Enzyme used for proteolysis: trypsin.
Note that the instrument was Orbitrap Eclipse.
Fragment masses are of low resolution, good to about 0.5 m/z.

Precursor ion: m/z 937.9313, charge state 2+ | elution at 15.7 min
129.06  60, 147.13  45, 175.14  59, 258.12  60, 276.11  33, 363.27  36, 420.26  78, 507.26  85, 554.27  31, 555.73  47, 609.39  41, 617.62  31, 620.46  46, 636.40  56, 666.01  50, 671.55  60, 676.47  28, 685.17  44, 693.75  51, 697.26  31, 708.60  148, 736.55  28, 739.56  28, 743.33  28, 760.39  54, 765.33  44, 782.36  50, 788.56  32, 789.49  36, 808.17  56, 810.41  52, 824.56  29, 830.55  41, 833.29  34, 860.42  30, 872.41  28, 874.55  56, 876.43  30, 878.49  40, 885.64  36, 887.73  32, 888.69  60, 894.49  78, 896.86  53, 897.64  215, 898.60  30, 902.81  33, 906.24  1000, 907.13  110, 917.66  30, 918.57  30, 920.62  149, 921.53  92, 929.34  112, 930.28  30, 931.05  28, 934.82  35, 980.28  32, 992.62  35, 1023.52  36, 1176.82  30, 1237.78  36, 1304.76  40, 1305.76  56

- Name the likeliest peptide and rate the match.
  {"RM(+15.99)LHNAIEEEESGSEK": 0.99}

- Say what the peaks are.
  147.13  y(1)
363.27  y(3)
420.26  y(4)
507.26  y(5)
636.40  y(6)
765.33  y(7)
894.49  y(8)
1023.52  y(9)
554.27  b(4)
739.56  b(6)
258.12  y(2)-H2O
876.43  y(8)-H2O
824.56  a(7)
929.34  prec-H2O++

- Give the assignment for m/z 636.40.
  The peak at m/z 636.40 belongs to y(6), i.e. the last 6 residues (ESGSEK), charge 1+.